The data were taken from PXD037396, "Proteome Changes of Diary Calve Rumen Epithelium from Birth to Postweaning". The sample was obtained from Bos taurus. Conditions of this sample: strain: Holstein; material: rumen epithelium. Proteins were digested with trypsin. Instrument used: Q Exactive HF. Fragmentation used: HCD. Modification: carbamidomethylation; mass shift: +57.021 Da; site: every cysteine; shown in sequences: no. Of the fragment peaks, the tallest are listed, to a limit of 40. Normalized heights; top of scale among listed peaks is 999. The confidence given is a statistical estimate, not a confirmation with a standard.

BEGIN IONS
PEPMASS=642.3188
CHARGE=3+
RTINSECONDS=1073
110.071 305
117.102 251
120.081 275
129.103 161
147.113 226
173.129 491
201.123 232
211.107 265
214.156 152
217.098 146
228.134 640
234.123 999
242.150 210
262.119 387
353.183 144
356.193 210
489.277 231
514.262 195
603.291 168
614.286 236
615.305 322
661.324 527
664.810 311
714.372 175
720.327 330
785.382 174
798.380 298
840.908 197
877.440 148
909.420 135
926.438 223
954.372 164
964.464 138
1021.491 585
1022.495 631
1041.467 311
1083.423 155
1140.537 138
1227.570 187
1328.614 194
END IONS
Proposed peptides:
1. VQQLQTSVDQHGDSLRN (0.99)
Mods: none | Elemental formula: C78H129N27O30 | Precursor mass error: -2.7 ppm | Matched intensity: 51% | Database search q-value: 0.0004 | Species: Bos taurus | Precursor neutral mass: 1923.935 Da | Peptide ends: one end was not made by the enzyme
Ion assignments:
- 110.071: immonium H
- 173.129: int SL-CO
- 201.123: int SL
- 211.107: b2-NH3
- 214.156: int QL-CO
- 228.134: b2
- 242.150: int QL
- 356.193: b3
- 489.277: y4
- 614.286: y11 2+
- 661.324: y6
- 664.810: y12 2+
- 720.327: y13-NH3 2+
- 785.382: y14 2+
- 798.380: y7
- 909.420: y8-NH3
- 926.438: y8
- 1041.467: y9
- 1140.537: y10
- 1227.570: y11
- 1328.614: y12